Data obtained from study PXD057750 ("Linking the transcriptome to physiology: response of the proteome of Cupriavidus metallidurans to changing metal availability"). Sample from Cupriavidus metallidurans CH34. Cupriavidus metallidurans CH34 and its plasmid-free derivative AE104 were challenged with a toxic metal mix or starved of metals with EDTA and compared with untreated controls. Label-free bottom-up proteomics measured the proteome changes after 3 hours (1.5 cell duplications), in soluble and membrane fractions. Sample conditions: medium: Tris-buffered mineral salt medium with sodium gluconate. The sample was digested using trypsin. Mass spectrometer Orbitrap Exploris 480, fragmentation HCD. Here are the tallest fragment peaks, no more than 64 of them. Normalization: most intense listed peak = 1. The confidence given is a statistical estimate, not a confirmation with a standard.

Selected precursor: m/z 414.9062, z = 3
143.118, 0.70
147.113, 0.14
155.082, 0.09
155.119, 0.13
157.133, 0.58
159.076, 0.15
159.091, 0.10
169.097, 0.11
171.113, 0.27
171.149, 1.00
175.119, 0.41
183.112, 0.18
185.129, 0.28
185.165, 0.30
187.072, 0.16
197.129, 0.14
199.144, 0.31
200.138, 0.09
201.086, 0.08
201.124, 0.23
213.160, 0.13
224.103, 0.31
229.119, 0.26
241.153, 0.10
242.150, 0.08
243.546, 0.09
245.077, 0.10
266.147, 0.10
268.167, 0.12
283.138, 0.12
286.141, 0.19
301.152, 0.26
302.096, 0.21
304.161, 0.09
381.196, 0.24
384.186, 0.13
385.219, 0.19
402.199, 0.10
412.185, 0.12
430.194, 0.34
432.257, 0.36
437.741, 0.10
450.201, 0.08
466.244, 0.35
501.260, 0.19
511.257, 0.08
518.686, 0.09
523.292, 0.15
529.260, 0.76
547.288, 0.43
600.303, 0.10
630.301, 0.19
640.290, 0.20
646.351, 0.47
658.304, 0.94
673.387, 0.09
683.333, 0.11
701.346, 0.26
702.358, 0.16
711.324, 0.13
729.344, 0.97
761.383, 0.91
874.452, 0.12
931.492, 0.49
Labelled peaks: a(2) at 171.149 | y(6) at 761.383 | y(8) at 931.492 | y(5) at 646.351 | y(4) at 547.288 | y(1) at 175.119 | y(3) at 432.257 | y(8)++ at 466.244 | b(2) at 199.144 | y(6)++ at 381.196 | internal GID at 286.141 | y(7) at 874.452 | y(7)++ at 437.741 | y(2) at 304.161
Rank 1: VVLGIDVDKER
How sure: near certain, 99%
Mods: none
Monoisotopic mass: 1241.6980 Da
Cleavages seen: 9 of 10
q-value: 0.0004
Source protein: 30S ribosomal protein S1 (rpsA, Q1LQG8)
Location: 423-433
Cleavage: one end was not made by the enzyme